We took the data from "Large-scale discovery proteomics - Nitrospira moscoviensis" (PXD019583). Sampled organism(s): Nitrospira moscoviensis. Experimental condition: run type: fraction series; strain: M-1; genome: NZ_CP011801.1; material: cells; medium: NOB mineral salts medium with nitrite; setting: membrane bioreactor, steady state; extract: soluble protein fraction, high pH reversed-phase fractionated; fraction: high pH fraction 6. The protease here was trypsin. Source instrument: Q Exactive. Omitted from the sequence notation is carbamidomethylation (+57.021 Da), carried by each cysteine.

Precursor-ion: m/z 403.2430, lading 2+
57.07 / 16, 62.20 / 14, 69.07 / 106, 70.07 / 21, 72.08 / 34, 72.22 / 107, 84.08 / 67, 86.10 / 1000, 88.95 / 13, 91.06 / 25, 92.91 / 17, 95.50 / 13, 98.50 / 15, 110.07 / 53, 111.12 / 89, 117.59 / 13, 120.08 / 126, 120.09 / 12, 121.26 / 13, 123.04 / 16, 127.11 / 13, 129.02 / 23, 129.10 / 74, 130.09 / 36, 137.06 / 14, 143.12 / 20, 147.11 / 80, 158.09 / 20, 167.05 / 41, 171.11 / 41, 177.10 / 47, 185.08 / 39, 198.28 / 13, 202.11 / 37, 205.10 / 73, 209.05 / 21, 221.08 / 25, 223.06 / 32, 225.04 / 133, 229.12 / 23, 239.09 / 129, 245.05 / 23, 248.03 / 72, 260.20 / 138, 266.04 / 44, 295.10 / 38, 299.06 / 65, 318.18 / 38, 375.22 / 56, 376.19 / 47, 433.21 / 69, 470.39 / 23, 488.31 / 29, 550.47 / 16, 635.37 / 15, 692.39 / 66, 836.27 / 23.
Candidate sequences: {"IGFLDLK": "99%"}
Mods: none | Precursor mass error: -3.8 ppm | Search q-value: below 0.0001 | Protein match: N-ethylmaleimide reductase (nemA, A0A0K2G676) | Organism: Nitrospira moscoviensis | Neutral mass: 804.471 Da
Ions assigned: 84.08 -> Imm-K-NH3; 86.10 -> Imm-L/I; 120.08 -> Imm-F; 129.10 -> y1-H2O; 130.09 -> y1-NH3; 143.12 -> a2; 147.11 -> y1; 171.11 -> b2; 177.10 -> int. GF-CO; 205.10 -> int. GF; 229.12 -> int. LD; 260.20 -> y2; 318.18 -> b3; 375.22 -> y3; 376.19 -> int. FLD; 433.21 -> int. GFLD; 488.31 -> y4; 635.37 -> y5; 692.39 -> y6